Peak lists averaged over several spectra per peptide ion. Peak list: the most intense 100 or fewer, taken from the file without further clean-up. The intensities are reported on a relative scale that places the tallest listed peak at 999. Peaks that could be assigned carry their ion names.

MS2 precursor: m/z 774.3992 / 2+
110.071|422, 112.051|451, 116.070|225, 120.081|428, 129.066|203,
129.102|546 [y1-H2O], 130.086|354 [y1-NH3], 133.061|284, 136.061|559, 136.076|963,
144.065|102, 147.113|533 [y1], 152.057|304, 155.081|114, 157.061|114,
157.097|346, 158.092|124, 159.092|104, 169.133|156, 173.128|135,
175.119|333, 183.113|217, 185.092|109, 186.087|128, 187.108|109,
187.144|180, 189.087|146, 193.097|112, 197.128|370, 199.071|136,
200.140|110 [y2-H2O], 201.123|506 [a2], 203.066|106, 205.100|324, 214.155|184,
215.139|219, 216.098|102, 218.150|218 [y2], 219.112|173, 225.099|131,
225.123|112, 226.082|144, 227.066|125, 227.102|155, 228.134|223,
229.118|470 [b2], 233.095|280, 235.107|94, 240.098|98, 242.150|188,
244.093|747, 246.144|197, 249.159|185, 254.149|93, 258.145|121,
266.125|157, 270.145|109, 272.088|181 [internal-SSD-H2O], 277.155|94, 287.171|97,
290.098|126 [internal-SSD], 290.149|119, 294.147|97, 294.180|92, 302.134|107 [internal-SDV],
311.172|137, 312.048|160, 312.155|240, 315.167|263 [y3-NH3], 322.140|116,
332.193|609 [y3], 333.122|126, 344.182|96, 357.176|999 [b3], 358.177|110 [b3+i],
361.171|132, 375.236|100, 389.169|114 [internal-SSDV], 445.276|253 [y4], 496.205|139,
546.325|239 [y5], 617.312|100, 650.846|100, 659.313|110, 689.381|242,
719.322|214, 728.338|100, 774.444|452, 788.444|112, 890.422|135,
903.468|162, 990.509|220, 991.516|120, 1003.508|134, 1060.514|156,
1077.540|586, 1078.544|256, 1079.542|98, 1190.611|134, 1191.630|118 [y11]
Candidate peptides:
1) IDQLSSDVQ(+15.99)TLNAK (0.99)
Modified residues: oxidation on Q9
Elemental formula: C64H110N18O26
Monoisotopic mass: 1546.7839 Da
Matched intensity: 26%
Protein: Major outer membrane lipoprotein Lpp (lpp, P69776)
Position in protein: 27-40

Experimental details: The specimen is from Escherichia coli. How were the ions fragmented? By HCD.